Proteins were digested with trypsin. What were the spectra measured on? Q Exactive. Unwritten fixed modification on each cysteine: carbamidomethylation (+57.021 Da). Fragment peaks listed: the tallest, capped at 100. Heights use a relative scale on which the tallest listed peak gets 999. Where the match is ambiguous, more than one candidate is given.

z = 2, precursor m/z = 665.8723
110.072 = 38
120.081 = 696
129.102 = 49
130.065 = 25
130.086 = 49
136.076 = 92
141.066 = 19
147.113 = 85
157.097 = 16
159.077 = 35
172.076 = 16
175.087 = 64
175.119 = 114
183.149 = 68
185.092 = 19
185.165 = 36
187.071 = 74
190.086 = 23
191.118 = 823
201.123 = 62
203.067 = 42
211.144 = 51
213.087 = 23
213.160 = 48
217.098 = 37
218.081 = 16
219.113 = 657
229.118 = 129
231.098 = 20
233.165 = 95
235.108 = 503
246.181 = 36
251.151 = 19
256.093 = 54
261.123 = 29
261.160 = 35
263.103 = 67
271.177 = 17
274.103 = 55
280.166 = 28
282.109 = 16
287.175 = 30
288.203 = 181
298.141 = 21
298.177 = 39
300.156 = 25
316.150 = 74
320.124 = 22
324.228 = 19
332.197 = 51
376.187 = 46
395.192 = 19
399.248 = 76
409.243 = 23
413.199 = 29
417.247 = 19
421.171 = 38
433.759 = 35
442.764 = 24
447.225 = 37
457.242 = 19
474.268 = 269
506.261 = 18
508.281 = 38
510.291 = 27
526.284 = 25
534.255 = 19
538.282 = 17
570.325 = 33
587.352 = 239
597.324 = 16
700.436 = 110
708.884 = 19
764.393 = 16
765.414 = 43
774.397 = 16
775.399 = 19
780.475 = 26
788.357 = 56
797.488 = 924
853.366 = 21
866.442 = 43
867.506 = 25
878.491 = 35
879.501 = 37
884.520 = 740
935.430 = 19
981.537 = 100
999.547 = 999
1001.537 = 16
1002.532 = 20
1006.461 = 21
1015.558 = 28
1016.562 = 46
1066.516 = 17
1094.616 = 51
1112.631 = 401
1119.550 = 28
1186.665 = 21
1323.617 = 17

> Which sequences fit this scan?
AFIDSPIIGEIR
How sure: 0.99

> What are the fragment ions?
120.081 -> F immonium; 157.097 -> int. SP-CO; 159.077 -> int. GE-CO; 175.119 -> y1; 183.149 -> int. PI-CO; 185.092 -> int. SP; 187.071 -> int. GE; 191.118 -> a2; 201.123 -> int. ID-CO; 203.067 -> int. DS; 211.144 -> int. PI; 219.113 -> b2; 229.118 -> int. ID; 233.165 -> int. FI-CO; 261.160 -> int. FI; 271.177 -> y2-NH3; 280.166 -> int. SPI-H2O; 288.203 -> y2; 298.141 -> int. IDS-H2O; 298.177 -> int. SPI; 300.156 -> int. IGE; 316.150 -> int. IDS; 324.228 -> int. PII; 332.197 -> b3; 376.187 -> int. FID; 399.248 -> y7^2; 417.247 -> y3; 433.759 -> y8-H2O^2; 442.764 -> y8^2; 447.225 -> b4; 457.242 -> y4-NH3; 474.268 -> y4; 506.261 -> a5; 510.291 -> int. PIIGE; 534.255 -> b5; 570.325 -> y5-NH3; 587.352 -> y5; 700.436 -> y6; 797.488 -> y7; 884.520 -> y8; 981.537 -> y9-H2O; 999.547 -> y9; 1094.616 -> y10-H2O; 1112.631 -> y10
Probable co-eluting peptide: DFGEETEGLHIVQEYVK (3+), giving 147.113 -> y1; 246.181 -> y2; 263.103 -> b2; 320.124 -> b3; 409.243 -> y3; 765.414 -> y6; 1015.558 -> y8